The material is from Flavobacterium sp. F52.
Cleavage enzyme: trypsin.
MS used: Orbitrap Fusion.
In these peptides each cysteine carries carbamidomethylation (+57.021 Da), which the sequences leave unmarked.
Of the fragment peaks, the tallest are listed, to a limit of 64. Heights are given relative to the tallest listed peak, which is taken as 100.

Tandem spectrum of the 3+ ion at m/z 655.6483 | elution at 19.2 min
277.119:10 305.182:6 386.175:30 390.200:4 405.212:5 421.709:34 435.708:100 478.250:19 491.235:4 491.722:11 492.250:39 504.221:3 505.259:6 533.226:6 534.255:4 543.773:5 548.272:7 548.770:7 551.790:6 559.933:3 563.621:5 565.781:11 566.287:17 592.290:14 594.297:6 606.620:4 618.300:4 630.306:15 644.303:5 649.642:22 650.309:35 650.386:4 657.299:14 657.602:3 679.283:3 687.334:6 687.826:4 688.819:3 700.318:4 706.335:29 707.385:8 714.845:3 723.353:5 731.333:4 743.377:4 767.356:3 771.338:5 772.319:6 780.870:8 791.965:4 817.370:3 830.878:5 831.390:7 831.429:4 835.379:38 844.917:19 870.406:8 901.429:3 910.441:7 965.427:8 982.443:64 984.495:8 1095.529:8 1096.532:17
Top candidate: FEKN[Deamidated]HNVIFENSAEASK (0.98)
Mods: deamidation on N4 | Chemical formula: C86H129N23O30 | Mass error: -2.3 ppm
Ion assignments:
435.708  b7 2+
982.443  y9
492.250  b8 2+
835.379  y8
386.175  b6 2+
706.335  y7
649.642  parent-H2O 3+
844.917  y15 2+
630.306  b10 2+
657.299  b5
592.290  y6
565.781  b9 2+
491.722  y9 2+
277.119  b2
780.870  y14 2+
965.427  y9-NH3
870.406  b7
1095.529  y10
548.770  y10 2+ iso1
548.272  y10 2+
305.182  y3
505.259  y5
687.334  b11 2+
723.353  y13 2+
771.338  b6
830.878  b14 2+
405.212  b3
390.200  internal IFE
714.845  y13-NH3 2+
817.370  y8-H2O